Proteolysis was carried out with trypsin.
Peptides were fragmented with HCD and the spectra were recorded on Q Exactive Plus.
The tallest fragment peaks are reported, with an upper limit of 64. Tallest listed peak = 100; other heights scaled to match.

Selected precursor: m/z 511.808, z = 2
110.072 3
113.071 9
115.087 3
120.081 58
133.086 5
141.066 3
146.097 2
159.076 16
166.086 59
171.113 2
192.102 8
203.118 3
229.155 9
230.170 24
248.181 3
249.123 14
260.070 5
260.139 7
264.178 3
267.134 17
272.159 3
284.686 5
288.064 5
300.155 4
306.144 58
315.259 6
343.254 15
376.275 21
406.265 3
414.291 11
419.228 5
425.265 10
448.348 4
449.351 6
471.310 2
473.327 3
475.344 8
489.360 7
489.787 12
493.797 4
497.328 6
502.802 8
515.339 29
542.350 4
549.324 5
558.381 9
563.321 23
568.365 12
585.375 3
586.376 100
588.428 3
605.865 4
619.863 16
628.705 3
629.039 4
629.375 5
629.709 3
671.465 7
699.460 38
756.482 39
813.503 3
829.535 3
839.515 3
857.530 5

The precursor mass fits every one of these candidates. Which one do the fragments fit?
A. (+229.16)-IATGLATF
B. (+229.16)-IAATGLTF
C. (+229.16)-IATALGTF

Select C ((+229.16)-IATALGTF).

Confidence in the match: high, 99%
Fragment annotation: 120.081 imm. F, 141.066 int(GT-18), 159.076 int(GT), 166.086 y1, 171.113 int(LG), 230.170 whole tag, 249.123 y2-18, 267.134 y2, 272.159 int(LGT), 306.144 y3-18, 315.259 a1, 343.254 b1, 414.291 b2, 419.228 y4-18, 497.328 b3-18, 502.802 parent-18^2, 515.339 b3, 558.381 a4, 568.365 b4-18, 586.376 b4, 671.465 a5, 699.460 b5, 756.482 b6, 829.535 a7, 839.515 b7-18, 857.530 b7